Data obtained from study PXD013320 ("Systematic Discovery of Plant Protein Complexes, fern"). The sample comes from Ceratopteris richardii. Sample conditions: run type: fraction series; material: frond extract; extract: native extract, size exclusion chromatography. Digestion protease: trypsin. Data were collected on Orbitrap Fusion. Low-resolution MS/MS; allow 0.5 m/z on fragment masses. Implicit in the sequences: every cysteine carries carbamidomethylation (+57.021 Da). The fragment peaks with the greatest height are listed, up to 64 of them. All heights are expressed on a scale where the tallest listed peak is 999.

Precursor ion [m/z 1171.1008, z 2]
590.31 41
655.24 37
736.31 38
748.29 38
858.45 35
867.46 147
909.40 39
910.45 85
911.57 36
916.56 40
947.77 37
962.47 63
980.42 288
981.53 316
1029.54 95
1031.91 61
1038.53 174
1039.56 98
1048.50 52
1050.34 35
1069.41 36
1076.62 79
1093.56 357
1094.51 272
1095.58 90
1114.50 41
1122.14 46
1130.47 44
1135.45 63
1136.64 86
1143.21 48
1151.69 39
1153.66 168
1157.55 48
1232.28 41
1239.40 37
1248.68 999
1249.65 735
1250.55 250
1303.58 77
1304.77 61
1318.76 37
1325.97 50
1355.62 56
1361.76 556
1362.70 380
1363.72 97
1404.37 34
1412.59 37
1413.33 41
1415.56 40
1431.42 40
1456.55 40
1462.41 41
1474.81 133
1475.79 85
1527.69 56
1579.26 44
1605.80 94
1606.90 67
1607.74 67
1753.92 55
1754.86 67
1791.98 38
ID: LAM[Oxidation]QEFMILPIGASSFTEALR
Assignment confidence: tentative
Could also be: LAMQEFM[Oxidation]ILPIGASSFTEALR - speculative
From protein: phosphopyruvate hydratase (KP509_08G051400, A0A8T2UCE3) | Taxon: Ceratopteris richardii | Observed mass: 2340.187 Da
Fragment ions under the best match:
- 867.46: b7
- 910.45: y8
- 911.57: y8 M+1
- 962.47: b8-H2O
- 980.42: b8
- 981.53: y9
- 1038.53: y10
- 1039.56: y10 M+1
- 1076.62: b9-NH3
- 1093.56: b9
- 1094.51: b9 M+1
- 1151.69: y11
- 1248.68: y12
- 1249.65: y12 M+1
- 1303.58: b11
- 1304.77: b11 M+1
- 1361.76: y13
- 1362.70: y13 M+1
- 1474.81: y14
- 1475.79: y14 M+1
- 1605.80: b15 or y15